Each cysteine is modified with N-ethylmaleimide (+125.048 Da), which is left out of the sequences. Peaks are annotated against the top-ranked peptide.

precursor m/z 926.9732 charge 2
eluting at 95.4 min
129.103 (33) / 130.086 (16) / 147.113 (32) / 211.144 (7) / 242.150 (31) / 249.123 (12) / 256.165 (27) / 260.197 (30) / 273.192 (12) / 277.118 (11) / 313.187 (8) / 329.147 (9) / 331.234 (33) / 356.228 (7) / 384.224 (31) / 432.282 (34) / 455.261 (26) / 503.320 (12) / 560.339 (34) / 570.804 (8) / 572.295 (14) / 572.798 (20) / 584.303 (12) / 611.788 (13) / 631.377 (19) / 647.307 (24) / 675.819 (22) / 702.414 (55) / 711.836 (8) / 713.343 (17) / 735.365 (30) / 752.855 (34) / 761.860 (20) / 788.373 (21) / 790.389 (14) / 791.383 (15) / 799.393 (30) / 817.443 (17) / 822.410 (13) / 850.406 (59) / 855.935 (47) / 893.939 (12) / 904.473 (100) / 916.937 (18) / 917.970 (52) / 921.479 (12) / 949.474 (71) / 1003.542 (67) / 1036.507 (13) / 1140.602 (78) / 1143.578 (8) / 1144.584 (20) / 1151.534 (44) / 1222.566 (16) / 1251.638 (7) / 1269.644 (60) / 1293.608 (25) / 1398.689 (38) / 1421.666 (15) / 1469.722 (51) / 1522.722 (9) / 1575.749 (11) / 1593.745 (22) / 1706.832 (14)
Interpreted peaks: y(1) +K (147.113), y(2) +L (260.197), y(3) +A (331.234), y(4) +T (432.282), y(5) +A (503.320), y(6) +G (560.339), y(7) +A (631.377), y(8) +A (702.414), y(9) +D (817.443), y(10) +S (904.473), y(11) +V (1003.542), y(12) +H (1140.602), y(12)^2+ (570.804), y(13) +E (1269.644), y(14) +E (1398.689), y(15) +A (1469.722), y(15)^2+ (735.365), y(16)^2+ +Q (799.393), y(17)^2+ +L (855.935), b(3) +AAL (256.165), b(4) +Q (384.224), b(5) +A (455.261), b(6) +E (584.303), b(7) +E (713.343), b(8) +H (850.406), b(9) +V (949.474), b(10) +S (1036.507), b(11) +D (1151.534), b(12) +A (1222.566), b(12)^2+ (611.788), b(13) +A (1293.608), b(13)^2+ (647.307), b(14)^2+ +G (675.819), b(15) +A (1421.666), b(16) +T (1522.722), b(16)^2+ (761.860), b(17) +A (1593.745), b(18) +L (1706.832), y(1)-H2O (129.103), y(1)-NH3 (130.086), y(13)-H2O (1251.638), y(16)-H2O^2+ (790.389), b(16)-H2O^2+ (752.855), b(17)-H2O (1575.749), b(17)-H2O^2+ (788.373), a(4) (356.228), a(8) (822.410), a(9) (921.479), parent-H2O^2+ (917.970), LQ internal (242.150), ALQ internal (313.187), QAE internal (329.147)
ID: AALQAEEHVSDAAGATALK
Match confidence: almost certain
Modifications: none | Calculated mass: 1851.9327 Da | Explained intensity: 91% | Bond coverage: 17 of 18 | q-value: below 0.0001 | Protein's organism: Drosophila melanogaster | Residues whose order the peaks leave open: none

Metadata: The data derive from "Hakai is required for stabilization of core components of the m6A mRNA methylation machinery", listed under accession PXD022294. Origin (species): Drosophila melanogaster. Experimental condition: strain: S2R+; material: cells; genotype: control knockdown (lacZ dsRNA). Digestion of the proteins employed trypsin. Recorded with HCD fragmentation (instrument: Q Exactive Plus).